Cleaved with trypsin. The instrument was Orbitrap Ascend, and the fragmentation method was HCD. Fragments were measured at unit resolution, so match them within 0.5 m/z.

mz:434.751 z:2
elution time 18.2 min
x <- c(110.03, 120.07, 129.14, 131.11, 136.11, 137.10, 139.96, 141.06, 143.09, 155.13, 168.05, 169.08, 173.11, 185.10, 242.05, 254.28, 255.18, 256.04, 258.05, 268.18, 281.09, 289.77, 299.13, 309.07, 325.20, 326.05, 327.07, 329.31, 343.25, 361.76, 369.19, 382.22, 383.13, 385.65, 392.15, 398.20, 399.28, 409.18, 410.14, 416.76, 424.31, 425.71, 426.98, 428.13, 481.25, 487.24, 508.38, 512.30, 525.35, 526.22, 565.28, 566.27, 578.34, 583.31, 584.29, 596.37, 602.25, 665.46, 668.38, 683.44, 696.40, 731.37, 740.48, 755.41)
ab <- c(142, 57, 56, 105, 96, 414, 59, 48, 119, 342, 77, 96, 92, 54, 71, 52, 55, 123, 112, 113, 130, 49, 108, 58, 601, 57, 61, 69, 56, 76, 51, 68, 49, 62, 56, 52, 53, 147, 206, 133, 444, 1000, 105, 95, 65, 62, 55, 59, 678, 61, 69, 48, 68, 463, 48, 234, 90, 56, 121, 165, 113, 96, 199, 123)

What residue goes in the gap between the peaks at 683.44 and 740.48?
The two peaks differ by 57.04; this matches glycine (G), residue mass 57.02.

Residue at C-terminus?
K = lysine.

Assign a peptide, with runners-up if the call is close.
  QGSATVGLK[+8.0142] (confidence 99%)

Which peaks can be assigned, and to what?
137.10 -> y1-H2O; 155.13 -> y1; 168.05 -> b2-H2O; 169.08 -> b2-NH3; 255.18 -> b3-H2O; 256.04 -> b3-NH3; 268.18 -> y2; 325.20 -> y3; 327.07 -> b4-NH3; 424.31 -> y4; 425.71 -> precursor-H2O^2; 508.38 -> y5-NH3; 525.35 -> y5; 578.34 -> y6-H2O; 583.31 -> b7-H2O; 596.37 -> y6; 665.46 -> y7-H2O; 683.44 -> y7; 696.40 -> b8-H2O; 740.48 -> y8

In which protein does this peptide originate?
Proteasome subunit alpha type-1 (PSMA1, P25786), residues 31 to 39.